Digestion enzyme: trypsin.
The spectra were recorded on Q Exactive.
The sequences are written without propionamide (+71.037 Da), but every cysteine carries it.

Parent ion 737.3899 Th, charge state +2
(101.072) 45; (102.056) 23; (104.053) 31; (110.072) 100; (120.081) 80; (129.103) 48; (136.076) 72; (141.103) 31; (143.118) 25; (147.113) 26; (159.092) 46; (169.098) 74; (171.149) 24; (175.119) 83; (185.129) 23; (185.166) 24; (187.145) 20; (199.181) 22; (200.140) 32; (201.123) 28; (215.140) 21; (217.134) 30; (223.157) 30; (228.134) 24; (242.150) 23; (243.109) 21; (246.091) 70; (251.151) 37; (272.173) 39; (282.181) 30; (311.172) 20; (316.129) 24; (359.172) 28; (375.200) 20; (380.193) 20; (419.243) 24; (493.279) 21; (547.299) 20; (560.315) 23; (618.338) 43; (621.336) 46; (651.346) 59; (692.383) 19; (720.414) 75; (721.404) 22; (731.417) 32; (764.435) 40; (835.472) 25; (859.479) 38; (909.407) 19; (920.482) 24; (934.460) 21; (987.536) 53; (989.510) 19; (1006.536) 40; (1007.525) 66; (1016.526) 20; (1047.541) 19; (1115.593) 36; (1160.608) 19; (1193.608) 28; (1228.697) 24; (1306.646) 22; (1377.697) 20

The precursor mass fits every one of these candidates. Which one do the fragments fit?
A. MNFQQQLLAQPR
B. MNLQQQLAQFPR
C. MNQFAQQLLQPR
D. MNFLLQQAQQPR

B, MNLQQQLAQFPR. In terms of matched b and y ions, the counts are 4 for A, 12 for B, 4 for C and 4 for D.

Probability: 0.99
Marked peaks: imm. Q = 101.07 | imm. M = 104.05 | imm. F = 120.08 | y1 = 175.12 | b2 = 246.09 | y2 = 272.17 | b3 = 359.17 | y3 = 419.24 | y4 = 547.30 | y5 = 618.34 | y6 = 731.42 | y7 = 859.48 | y8 = 987.54 | y9 = 1115.59 | y10 = 1228.70
Probable second peptide in the scan: HIEIQVLADGQGNAIYLAER (3+), giving b2 = 251.15 | y3 = 375.20 | b3 = 380.19 | b4 = 493.28 | b5 = 621.34 | y5 = 651.35 | y6 = 764.44 | y7 = 835.47 | y9 = 1006.54 | y12 = 1306.65